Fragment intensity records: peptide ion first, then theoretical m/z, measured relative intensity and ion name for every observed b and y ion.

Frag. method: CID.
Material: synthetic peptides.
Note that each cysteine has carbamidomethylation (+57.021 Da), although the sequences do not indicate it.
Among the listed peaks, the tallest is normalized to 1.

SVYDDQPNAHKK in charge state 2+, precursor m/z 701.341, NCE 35
m/z: 275.208, rel: 0.09, id: y(2)
m/z: 347.703, rel: 0.01, id: y(6)^2
m/z: 350.171, rel: 0.08, id: b(3)
m/z: 412.267, rel: 0.21, id: y(3)
m/z: 465.198, rel: 0.14, id: b(4)
m/z: 469.246, rel: 0.23, id: y(8)^2
m/z: 483.304, rel: 0.08, id: y(4)
m/z: 526.760, rel: 0.20, id: y(9)^2
m/z: 564.241, rel: 0.01, id: b(10)^2
m/z: 580.225, rel: 0.36, id: b(5)
m/z: 597.347, rel: 0.08, id: y(5)
m/z: 608.291, rel: 1.00, id: y(10)^2
m/z: 628.289, rel: 0.05, id: b(11)^2
m/z: 657.826, rel: 0.09, id: y(11)^2
m/z: 694.399, rel: 0.72, id: y(6)
m/z: 708.284, rel: 0.04, id: b(6)
m/z: 805.336, rel: 0.60, id: b(7)
m/z: 822.458, rel: 0.39, id: y(7)
m/z: 919.379, rel: 0.06, id: b(8)
m/z: 937.485, rel: 0.36, id: y(8)
m/z: 990.416, rel: 0.04, id: b(9)
m/z: 1052.512, rel: 0.21, id: y(9)
m/z: 1127.475, rel: 0.15, id: b(10)
m/z: 1215.575, rel: 0.17, id: y(10)
m/z: 1255.570, rel: 0.14, id: b(11)

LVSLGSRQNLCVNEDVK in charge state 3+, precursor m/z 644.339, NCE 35
m/z: 181.108, rel: 0.01, id: y(3)^2
m/z: 213.160, rel: 0.07, id: b(2)
m/z: 246.181, rel: 0.03, id: y(2)
m/z: 300.192, rel: 0.03, id: b(3)
m/z: 302.650, rel: 0.01, id: y(5)^2
m/z: 352.185, rel: 0.01, id: y(6)^2
m/z: 357.219, rel: 0.01, id: b(7)^2
m/z: 361.208, rel: 0.01, id: y(3)
m/z: 413.276, rel: 0.02, id: b(4)
m/z: 421.248, rel: 0.01, id: b(8)^2
m/z: 432.200, rel: 0.02, id: y(7)^2
m/z: 470.297, rel: 0.01, id: b(5)
m/z: 488.742, rel: 0.01, id: y(8)^2
m/z: 490.251, rel: 0.01, id: y(4)
m/z: 534.812, rel: 0.06, id: b(10)^2
m/z: 545.763, rel: 0.01, id: y(9)^2
m/z: 557.329, rel: 0.01, id: b(6)
m/z: 604.294, rel: 0.04, id: y(5)
m/z: 609.793, rel: 0.02, id: y(10)^2
m/z: 614.827, rel: 0.06, id: b(11)^2
m/z: 664.361, rel: 0.01, id: b(12)^2
m/z: 687.843, rel: 0.02, id: y(11)^2
m/z: 703.362, rel: 0.06, id: y(6)
m/z: 713.430, rel: 0.01, id: b(7)
m/z: 721.383, rel: 0.01, id: b(13)^2
m/z: 731.359, rel: 0.09, id: y(12)^2
m/z: 759.870, rel: 0.28, id: y(13)^2
m/z: 785.904, rel: 0.01, id: b(14)^2
m/z: 816.412, rel: 0.07, id: y(14)^2
m/z: 841.489, rel: 0.01, id: b(8)
m/z: 843.417, rel: 0.07, id: b(15)^2
m/z: 859.928, rel: 1.00, id: y(15)^2
m/z: 863.393, rel: 0.12, id: y(7)
m/z: 892.952, rel: 0.01, id: b(16)^2
m/z: 909.462, rel: 0.04, id: y(16)^2
m/z: 955.532, rel: 0.01, id: b(9)
m/z: 976.477, rel: 0.02, id: y(8)
m/z: 1068.616, rel: 0.01, id: b(10)
m/z: 1090.520, rel: 0.01, id: y(9)
m/z: 1218.578, rel: 0.01, id: y(10)
m/z: 1228.647, rel: 0.01, id: b(11)
m/z: 1327.715, rel: 0.01, id: b(12)

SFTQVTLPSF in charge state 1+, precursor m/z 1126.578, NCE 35
m/z: 336.155, rel: 0.01, id: b(3)
m/z: 350.171, rel: 0.02, id: y(3)
m/z: 463.255, rel: 0.02, id: y(4)
m/z: 464.214, rel: 0.02, id: b(4)
m/z: 563.282, rel: 0.07, id: b(5)
m/z: 564.303, rel: 0.01, id: y(5)
m/z: 663.371, rel: 0.01, id: y(6)
m/z: 664.330, rel: 0.05, id: b(6)
m/z: 777.414, rel: 1.00, id: b(7)
m/z: 791.430, rel: 0.01, id: y(7)
m/z: 874.467, rel: 0.02, id: b(8)
m/z: 892.477, rel: 0.01, id: y(8)
m/z: 961.499, rel: 0.05, id: b(9)

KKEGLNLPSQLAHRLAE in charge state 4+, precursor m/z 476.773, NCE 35
m/z: 148.060, rel: 0.01, id: y(1)
m/z: 186.120, rel: 0.01, id: b(5)^3
m/z: 193.624, rel: 0.01, id: b(3)^2
m/z: 209.119, rel: 0.01, id: y(5)^3
m/z: 219.098, rel: 0.01, id: y(2)
m/z: 222.134, rel: 0.01, id: b(4)^2
m/z: 224.134, rel: 0.01, id: b(6)^3
m/z: 232.798, rel: 0.01, id: y(6)^3
m/z: 257.197, rel: 0.01, id: b(2)
m/z: 261.829, rel: 0.01, id: b(7)^3
m/z: 270.492, rel: 0.01, id: y(7)^3
m/z: 278.676, rel: 0.01, id: b(5)^2
m/z: 294.180, rel: 0.01, id: b(8)^3
m/z: 313.174, rel: 0.07, id: y(5)^2
m/z: 313.179, rel: 0.07, id: y(8)^3
m/z: 323.191, rel: 0.01, id: b(9)^3
m/z: 332.182, rel: 0.01, id: y(3)
m/z: 335.698, rel: 0.01, id: b(6)^2
m/z: 342.189, rel: 0.01, id: y(9)^3
m/z: 348.693, rel: 0.02, id: y(6)^2
m/z: 365.877, rel: 0.01, id: b(10)^3
m/z: 386.240, rel: 0.01, id: b(3)
m/z: 392.240, rel: 0.12, id: b(7)^2
m/z: 403.571, rel: 0.01, id: b(11)^3
m/z: 405.235, rel: 0.02, id: y(7)^2
m/z: 412.235, rel: 0.03, id: y(11)^3
m/z: 427.250, rel: 0.01, id: b(12)^3
m/z: 443.261, rel: 0.01, id: b(4)
m/z: 450.249, rel: 0.01, id: y(12)^3
m/z: 484.282, rel: 0.01, id: b(9)^2
m/z: 487.944, rel: 0.11, id: y(13)^3
m/z: 488.283, rel: 0.11, id: y(4)
m/z: 512.780, rel: 0.05, id: y(9)^2
m/z: 524.970, rel: 0.01, id: b(14)^3
m/z: 548.311, rel: 0.05, id: b(10)^2
m/z: 549.965, rel: 0.01, id: y(15)^3
m/z: 556.345, rel: 0.03, id: b(5)
m/z: 561.307, rel: 1.00, id: y(10)^2
m/z: 586.344, rel: 0.04, id: b(16)^3
m/z: 592.664, rel: 0.07, id: y(16)^3
m/z: 604.854, rel: 0.06, id: b(11)^2
m/z: 617.849, rel: 0.12, id: y(11)^2
m/z: 625.342, rel: 0.10, id: y(5)
m/z: 640.372, rel: 0.02, id: b(12)^2
m/z: 670.388, rel: 0.02, id: b(6)
m/z: 674.870, rel: 0.04, id: y(12)^2
m/z: 696.379, rel: 0.05, id: y(6)
m/z: 708.902, rel: 0.01, id: b(13)^2
m/z: 731.412, rel: 0.01, id: y(13)^2
m/z: 759.923, rel: 0.01, id: y(14)^2
m/z: 783.472, rel: 0.03, id: b(7)
m/z: 809.463, rel: 0.02, id: y(7)
m/z: 824.444, rel: 0.01, id: y(15)^2
m/z: 843.494, rel: 0.01, id: b(15)^2
m/z: 880.525, rel: 0.01, id: b(8)
m/z: 937.521, rel: 0.01, id: y(8)
m/z: 967.557, rel: 0.01, id: b(9)
m/z: 1024.553, rel: 0.01, id: y(9)
m/z: 1095.616, rel: 0.01, id: b(10)
m/z: 1121.606, rel: 0.01, id: y(10)

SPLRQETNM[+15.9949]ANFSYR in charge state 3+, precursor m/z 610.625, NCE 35
m/z: 175.119, rel: 0.02, id: y(1)
m/z: 185.092, rel: 0.03, id: b(2)
m/z: 213.111, rel: 0.01, id: y(3)^2
m/z: 227.642, rel: 0.01, id: b(4)^2
m/z: 286.645, rel: 0.02, id: y(4)^2
m/z: 298.176, rel: 0.05, id: b(3)
m/z: 338.182, rel: 0.09, id: y(2)
m/z: 343.666, rel: 0.06, id: y(5)^2
m/z: 356.193, rel: 0.05, id: b(6)^2
m/z: 379.185, rel: 0.02, id: y(6)^2
m/z: 406.717, rel: 0.11, id: b(7)^2
m/z: 425.214, rel: 0.46, id: y(3)
m/z: 452.703, rel: 0.28, id: y(7)^2
m/z: 454.277, rel: 0.23, id: b(4)
m/z: 463.738, rel: 0.29, id: b(8)^2
m/z: 509.724, rel: 0.38, id: y(8)^2
m/z: 537.256, rel: 0.63, id: b(9)^2
m/z: 560.248, rel: 0.18, id: y(9)^2
m/z: 572.283, rel: 0.94, id: y(4)
m/z: 572.774, rel: 0.94, id: b(10)^2
m/z: 582.336, rel: 0.40, id: b(5)
m/z: 624.769, rel: 0.03, id: y(10)^2
m/z: 629.796, rel: 0.37, id: b(11)^2
m/z: 686.326, rel: 1.00, id: y(5)
m/z: 688.799, rel: 0.12, id: y(11)^2
m/z: 703.330, rel: 0.15, id: b(12)^2
m/z: 711.378, rel: 0.22, id: b(6)
m/z: 746.846, rel: 0.06, id: b(13)^2
m/z: 757.363, rel: 0.77, id: y(6)
m/z: 766.849, rel: 0.21, id: y(12)^2
m/z: 812.426, rel: 0.25, id: b(7)
m/z: 823.391, rel: 0.41, id: y(13)^2
m/z: 828.378, rel: 0.04, id: b(14)^2
m/z: 871.918, rel: 0.03, id: y(14)^2
m/z: 904.398, rel: 0.24, id: y(7)
m/z: 926.469, rel: 0.19, id: b(8)
m/z: 1018.441, rel: 0.08, id: y(8)
m/z: 1073.504, rel: 0.06, id: b(9)
m/z: 1119.489, rel: 0.03, id: y(9)
m/z: 1144.542, rel: 0.04, id: b(10)
m/z: 1405.653, rel: 0.01, id: b(12)

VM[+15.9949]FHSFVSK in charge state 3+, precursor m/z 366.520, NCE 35
m/z: 147.113, rel: 0.04, id: y(1)
m/z: 167.110, rel: 0.03, id: y(3)^2
m/z: 234.145, rel: 0.05, id: y(2)
m/z: 240.644, rel: 0.01, id: y(4)^2
m/z: 247.111, rel: 0.18, id: b(2)
m/z: 266.123, rel: 0.22, id: b(4)^2
m/z: 284.160, rel: 0.09, id: y(5)^2
m/z: 309.639, rel: 0.15, id: b(5)^2
m/z: 333.213, rel: 0.27, id: y(3)
m/z: 352.690, rel: 0.07, id: y(6)^2
m/z: 383.173, rel: 0.02, id: b(6)^2
m/z: 394.180, rel: 0.02, id: b(3)
m/z: 426.224, rel: 0.85, id: y(7)^2
m/z: 432.707, rel: 0.06, id: b(7)^2
m/z: 476.223, rel: 0.11, id: b(8)^2
m/z: 480.282, rel: 0.11, id: y(4)
m/z: 499.742, rel: 1.00, id: y(8)^2
m/z: 531.238, rel: 0.14, id: b(4)
m/z: 567.314, rel: 0.15, id: y(5)
m/z: 618.270, rel: 0.04, id: b(5)
m/z: 704.373, rel: 0.01, id: y(6)
m/z: 765.339, rel: 0.02, id: b(6)
m/z: 864.407, rel: 0.02, id: b(7)

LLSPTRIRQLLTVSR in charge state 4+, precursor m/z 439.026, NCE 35
m/z: 175.119, rel: 0.01, id: y(1)
m/z: 181.113, rel: 0.01, id: y(3)^2
m/z: 227.175, rel: 0.05, id: b(2)
m/z: 231.637, rel: 0.01, id: y(4)^2
m/z: 262.151, rel: 0.01, id: y(2)
m/z: 288.179, rel: 0.01, id: y(5)^2
m/z: 313.203, rel: 0.01, id: b(8)^3
m/z: 314.207, rel: 0.01, id: b(3)
m/z: 324.870, rel: 0.01, id: y(8)^3
m/z: 361.219, rel: 0.01, id: y(3)
m/z: 362.565, rel: 0.01, id: y(9)^3
m/z: 391.250, rel: 0.01, id: b(7)^2
m/z: 393.584, rel: 0.01, id: b(10)^3
m/z: 408.751, rel: 0.01, id: y(7)^2
m/z: 411.260, rel: 0.01, id: b(4)
m/z: 414.598, rel: 0.01, id: y(10)^3
m/z: 431.278, rel: 0.01, id: b(11)^3
m/z: 448.281, rel: 0.01, id: y(11)^3
m/z: 462.267, rel: 0.02, id: y(4)
m/z: 464.961, rel: 0.01, id: b(12)^3
m/z: 469.301, rel: 0.01, id: b(8)^2
m/z: 480.632, rel: 0.04, id: y(12)^3
m/z: 497.984, rel: 0.01, id: b(13)^3
m/z: 509.642, rel: 1.00, id: y(13)^3
m/z: 533.330, rel: 0.01, id: b(9)^2
m/z: 543.343, rel: 0.01, id: y(9)^2
m/z: 547.337, rel: 0.21, id: y(14)^3
m/z: 575.351, rel: 0.01, id: y(5)
m/z: 589.872, rel: 0.01, id: b(10)^2
m/z: 621.394, rel: 0.01, id: y(10)^2
m/z: 646.414, rel: 0.01, id: b(11)^2
m/z: 668.409, rel: 0.01, id: b(6)
m/z: 688.435, rel: 0.01, id: y(6)
m/z: 696.938, rel: 0.01, id: b(12)^2
m/z: 746.472, rel: 0.01, id: b(13)^2
m/z: 781.493, rel: 0.01, id: b(7)
m/z: 816.494, rel: 0.01, id: y(7)
m/z: 937.594, rel: 0.01, id: b(8)

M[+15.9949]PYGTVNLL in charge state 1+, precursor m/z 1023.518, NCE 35
m/z: 359.229, rel: 0.01, id: y(3)
m/z: 408.159, rel: 0.12, id: b(3)
m/z: 458.297, rel: 0.02, id: y(4)
m/z: 465.180, rel: 0.01, id: b(4)
m/z: 559.345, rel: 0.02, id: y(5)
m/z: 566.228, rel: 0.12, id: b(5)
m/z: 616.366, rel: 0.16, id: y(6)
m/z: 665.296, rel: 0.29, id: b(6)
m/z: 779.339, rel: 0.65, id: b(7)
m/z: 779.430, rel: 0.65, id: y(7)
m/z: 876.483, rel: 0.08, id: y(8)
m/z: 892.423, rel: 1.00, id: b(8)

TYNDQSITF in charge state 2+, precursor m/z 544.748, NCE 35
m/z: 166.086, rel: 0.30, id: y(1)
m/z: 265.118, rel: 0.03, id: b(2)
m/z: 267.134, rel: 1.00, id: y(2)
m/z: 379.161, rel: 0.08, id: b(3)
m/z: 380.218, rel: 0.16, id: y(3)
m/z: 467.250, rel: 0.55, id: y(4)
m/z: 494.188, rel: 0.08, id: b(4)
m/z: 595.309, rel: 0.06, id: y(5)
m/z: 622.247, rel: 0.62, id: b(5)
m/z: 709.279, rel: 0.11, id: b(6)
m/z: 710.336, rel: 0.07, id: y(6)
m/z: 822.363, rel: 0.70, id: b(7)
m/z: 824.378, rel: 0.03, id: y(7)
m/z: 923.411, rel: 0.55, id: b(8)
m/z: 987.442, rel: 0.01, id: y(8)

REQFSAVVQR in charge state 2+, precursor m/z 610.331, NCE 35
m/z: 175.119, rel: 0.11, id: y(1)
m/z: 286.151, rel: 0.32, id: b(2)
m/z: 286.679, rel: 0.32, id: y(5)^2
m/z: 303.178, rel: 0.07, id: y(2)
m/z: 324.659, rel: 0.01, id: b(5)^2
m/z: 330.195, rel: 0.01, id: y(6)^2
m/z: 360.177, rel: 0.01, id: b(6)^2
m/z: 402.246, rel: 0.10, id: y(3)
m/z: 403.730, rel: 0.01, id: y(7)^2
m/z: 409.711, rel: 0.03, id: b(7)^2
m/z: 414.210, rel: 0.07, id: b(3)
m/z: 459.246, rel: 0.05, id: b(8)^2
m/z: 467.759, rel: 0.02, id: y(8)^2
m/z: 501.314, rel: 0.11, id: y(4)
m/z: 523.275, rel: 0.01, id: b(9)^2
m/z: 532.280, rel: 0.01, id: y(9)^2
m/z: 561.278, rel: 0.08, id: b(4)
m/z: 572.352, rel: 0.16, id: y(5)
m/z: 648.310, rel: 0.08, id: b(5)
m/z: 659.383, rel: 0.23, id: y(6)
m/z: 719.347, rel: 0.44, id: b(6)
m/z: 806.452, rel: 0.30, id: y(7)
m/z: 818.416, rel: 1.00, id: b(7)
m/z: 917.484, rel: 0.95, id: b(8)
m/z: 934.510, rel: 0.54, id: y(8)
m/z: 1045.542, rel: 0.77, id: b(9)
m/z: 1063.553, rel: 0.55, id: y(9)